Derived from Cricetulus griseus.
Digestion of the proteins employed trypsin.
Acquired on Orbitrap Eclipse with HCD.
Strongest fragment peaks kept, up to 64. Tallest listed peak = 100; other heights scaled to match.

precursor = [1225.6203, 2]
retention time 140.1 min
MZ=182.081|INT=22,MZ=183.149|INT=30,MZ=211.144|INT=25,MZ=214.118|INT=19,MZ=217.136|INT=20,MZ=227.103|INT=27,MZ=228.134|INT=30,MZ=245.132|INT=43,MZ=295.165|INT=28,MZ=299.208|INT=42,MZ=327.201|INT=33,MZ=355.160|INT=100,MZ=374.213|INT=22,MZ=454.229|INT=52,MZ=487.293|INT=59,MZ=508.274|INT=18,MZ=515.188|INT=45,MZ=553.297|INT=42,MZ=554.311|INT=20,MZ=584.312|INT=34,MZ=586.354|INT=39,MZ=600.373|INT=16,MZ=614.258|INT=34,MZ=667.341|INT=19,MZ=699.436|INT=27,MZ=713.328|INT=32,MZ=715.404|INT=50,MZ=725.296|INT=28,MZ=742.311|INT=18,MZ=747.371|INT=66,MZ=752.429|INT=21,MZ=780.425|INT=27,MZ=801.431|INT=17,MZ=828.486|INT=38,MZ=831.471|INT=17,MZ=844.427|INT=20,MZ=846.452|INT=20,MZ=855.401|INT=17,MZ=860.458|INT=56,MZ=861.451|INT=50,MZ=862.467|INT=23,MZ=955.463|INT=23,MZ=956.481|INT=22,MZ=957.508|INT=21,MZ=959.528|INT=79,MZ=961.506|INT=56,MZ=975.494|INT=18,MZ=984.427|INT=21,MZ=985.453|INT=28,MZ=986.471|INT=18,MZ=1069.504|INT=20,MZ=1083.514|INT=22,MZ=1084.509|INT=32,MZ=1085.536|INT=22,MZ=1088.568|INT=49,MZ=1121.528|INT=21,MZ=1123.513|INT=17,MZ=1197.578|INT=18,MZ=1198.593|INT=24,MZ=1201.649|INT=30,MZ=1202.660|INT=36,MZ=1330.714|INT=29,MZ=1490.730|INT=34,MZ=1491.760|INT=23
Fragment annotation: {"355.16": "PEQ internal", "959.53": "b8", "747.37": "b6", "487.29": "PIYL internal", "860.46": "b7", "961.51": "y9", "454.23": "PEQV internal", "715.40": "PIYLVE internal", "1088.57": "b9", "515.19": "QC[+57.0215]PE internal", "245.13": "b2", "553.30": "PEQVV internal", "1202.66": "b10 iso1", "584.31": "b5", "327.20": "QVV internal", "228.13": "GGI internal", "1201.65": "b10", "295.17": "y2", "182.08": "y1", "1121.53": "y10", "217.14": "a2", "214.12": "VGG internal", "508.27": "y5"}
Call: LMEPIYLVEIQC[+57.0215]PEQVVGGIY
Est. probability: 99%
Explained intensity: 49% | Bonds covered: 12 of 20 | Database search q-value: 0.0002 | Termini: one end was not made by the enzyme | Residues the ladder does not order: L1-M2, E3-I5, P13-V16, V17-G19